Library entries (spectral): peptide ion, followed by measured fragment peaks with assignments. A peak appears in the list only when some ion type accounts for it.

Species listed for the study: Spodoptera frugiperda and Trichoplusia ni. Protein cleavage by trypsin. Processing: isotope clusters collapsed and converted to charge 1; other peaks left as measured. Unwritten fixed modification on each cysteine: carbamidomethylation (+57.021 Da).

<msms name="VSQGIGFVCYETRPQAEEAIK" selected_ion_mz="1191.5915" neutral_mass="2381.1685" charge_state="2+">
<mz_array>147.113 260.197 331.233 372.189 555.244 885.474 1142.068 1142.599 1434.709 1577.735 1594.749 1693.815 1897.914</mz_array>
<intensity_array>12 18 11 45 10 14 15 49 35 15 71 100 71</intensity_array>
<annotation>"y(1)" "y(2)" "y(3)" "b(4)" "int(PQAEE)" "y(8)" "y(20)++" "y(10)" "y(12)" "b(14)-NH3" "b(14)" "y(14)" "y(16)"</annotation>
</msms>
Estimated confidence: secure